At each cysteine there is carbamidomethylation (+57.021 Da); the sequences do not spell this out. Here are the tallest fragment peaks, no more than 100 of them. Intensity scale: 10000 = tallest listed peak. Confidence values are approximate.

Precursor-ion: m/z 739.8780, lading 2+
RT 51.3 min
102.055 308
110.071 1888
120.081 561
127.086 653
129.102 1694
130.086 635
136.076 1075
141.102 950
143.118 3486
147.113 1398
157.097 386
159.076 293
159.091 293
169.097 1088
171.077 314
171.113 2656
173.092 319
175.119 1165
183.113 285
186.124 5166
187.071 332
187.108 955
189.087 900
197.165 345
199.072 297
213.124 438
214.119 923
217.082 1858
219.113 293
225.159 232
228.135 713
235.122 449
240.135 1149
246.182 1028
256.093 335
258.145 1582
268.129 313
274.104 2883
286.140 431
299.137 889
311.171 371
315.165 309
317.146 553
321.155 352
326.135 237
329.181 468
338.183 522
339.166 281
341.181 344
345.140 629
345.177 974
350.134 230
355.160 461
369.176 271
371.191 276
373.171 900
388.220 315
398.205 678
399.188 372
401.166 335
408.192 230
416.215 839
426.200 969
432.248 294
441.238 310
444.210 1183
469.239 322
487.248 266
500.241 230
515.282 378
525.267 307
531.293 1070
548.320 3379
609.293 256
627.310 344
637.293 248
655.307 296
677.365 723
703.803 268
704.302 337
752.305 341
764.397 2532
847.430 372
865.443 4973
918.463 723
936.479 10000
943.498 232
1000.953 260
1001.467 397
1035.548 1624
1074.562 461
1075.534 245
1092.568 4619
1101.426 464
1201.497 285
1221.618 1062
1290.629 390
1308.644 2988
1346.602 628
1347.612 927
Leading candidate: AVSEGVATSEPLYR (prob. 0.99)
Modified residues: none
Elemental formula: C64H103N17O23
Monoisotopic mass: 1477.7413 Da
Explained intensity: 69%
Cleavages seen: 11 of 13
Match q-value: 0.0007
Observed mass: 1477.741 Da
Peak identities: 175.12 -> y1 +R, 338.18 -> y2 +Y, 548.32 -> y4 +PL, 677.37 -> y5 +E, 764.40 -> y6 +S, 865.44 -> y7 +T, 936.48 -> y8 +A, 1035.55 -> y9 +V, 1092.57 -> y10 +G, 1221.62 -> y11 +E, 1308.64 -> y12 +S, 171.11 -> b2 +AV, 258.15 -> b3 +S, 444.21 -> b5 +EG, 321.16 -> y2-NH3, 531.29 -> y4-NH3, 847.43 -> y7-H2O, 918.46 -> y8-H2O, 1074.56 -> y10-H2O, 1075.53 -> y10-NH3, 1290.63 -> y12-H2O, 240.14 -> b3-H2O, 369.18 -> b4-H2O, 426.20 -> b5-H2O, 525.27 -> b6-H2O, 143.12 -> a2, 416.22 -> a5, 129.10 -> internal GV-CO, 157.10 -> internal GV, 159.08 -> internal EG-CO, 169.10 -> internal VS-H2O, 171.08 -> internal TS-H2O, 173.09 -> internal AT, 187.07 -> internal EG, 187.11 -> internal VS, 189.09 -> internal TS, 199.07 -> internal SE-H2O, 217.08 -> internal SE, 228.14 -> internal GVA, 256.09 -> internal SEG-H2O, 268.13 -> internal EGV-H2O, 274.10 -> internal SEG, 286.14 -> internal EGV, 329.18 -> internal GVAT, 373.17 -> internal VSEG, 102.06 -> E immonium, 136.08 -> Y immonium

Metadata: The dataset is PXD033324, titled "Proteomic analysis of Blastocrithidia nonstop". Experimental condition: organism: Blastocrithidia nonstop; strain: p57; material: cells; extract: tryptic peptides (FASP). Digestion enzyme: trypsin. Instrument: LTQ Orbitrap Elite, HCD.